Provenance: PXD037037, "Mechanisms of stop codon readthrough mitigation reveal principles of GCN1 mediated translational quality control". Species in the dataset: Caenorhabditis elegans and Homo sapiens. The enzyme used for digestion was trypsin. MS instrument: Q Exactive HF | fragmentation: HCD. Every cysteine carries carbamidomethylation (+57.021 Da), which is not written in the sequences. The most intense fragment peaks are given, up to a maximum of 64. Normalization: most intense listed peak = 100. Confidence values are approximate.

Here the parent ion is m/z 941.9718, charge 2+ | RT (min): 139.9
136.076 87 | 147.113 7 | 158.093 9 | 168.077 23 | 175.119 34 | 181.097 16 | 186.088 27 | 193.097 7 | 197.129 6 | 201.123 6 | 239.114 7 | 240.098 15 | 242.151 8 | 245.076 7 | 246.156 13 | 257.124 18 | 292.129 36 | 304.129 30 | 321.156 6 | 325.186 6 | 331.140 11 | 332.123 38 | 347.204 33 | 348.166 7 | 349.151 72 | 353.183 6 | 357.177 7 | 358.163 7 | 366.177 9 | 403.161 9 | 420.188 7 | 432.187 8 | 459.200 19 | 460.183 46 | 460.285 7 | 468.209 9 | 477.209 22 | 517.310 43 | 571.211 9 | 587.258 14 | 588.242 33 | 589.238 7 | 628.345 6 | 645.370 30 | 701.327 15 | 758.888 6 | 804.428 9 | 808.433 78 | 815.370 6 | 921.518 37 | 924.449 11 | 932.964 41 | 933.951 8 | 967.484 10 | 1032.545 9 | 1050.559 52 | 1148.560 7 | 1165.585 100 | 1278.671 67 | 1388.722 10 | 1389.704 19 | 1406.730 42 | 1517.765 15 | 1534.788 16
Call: QGYQQLDEIYQGLTAR (almost certain, 99%)
Modifications: none
Monoisotopic mass: 1881.9221 Da
Precursor error: +3.7 ppm
Matched intensity: 85%
Bonds covered: 14 of 15
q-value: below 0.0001
Protein: LYSozyme (lys-8, Q09975)
Protein positions: 125-140
Annotated peaks: [(136.08, "immonium Y"), (158.09, "a2"), (168.08, "b2-H2O"), (175.12, "y1"), (186.09, "b2"), (242.15, "QL internal"), (245.08, "DE internal"), (246.16, "y2"), (257.12, "QQ internal"), (292.13, "YQ internal"), (321.16, "a3"), (331.14, "b3-H2O"), (332.12, "b3-NH3"), (347.20, "y3"), (349.15, "b3"), (357.18, "QLD internal"), (358.16, "LDE internal"), (420.19, "YQQ internal"), (459.20, "b4-H2O"), (460.18, "b4-NH3"), (460.29, "y4"), (477.21, "b4"), (517.31, "y5"), (587.26, "b5-H2O"), (588.24, "b5-NH3"), (628.35, "y6-NH3"), (645.37, "y6"), (701.33, "b6-NH3"), (758.89, "y13-H2O^2"), (808.43, "y7"), (815.37, "b7-H2O"), (921.52, "y8"), (932.96, "prec-H2O^2"), (1032.55, "y9-H2O"), (1050.56, "y9"), (1148.56, "y10-NH3"), (1165.59, "y10"), (1278.67, "y11"), (1388.72, "y12-H2O"), (1389.70, "y12-NH3"), (1406.73, "y12"), (1517.77, "y13-NH3"), (1534.79, "y13")]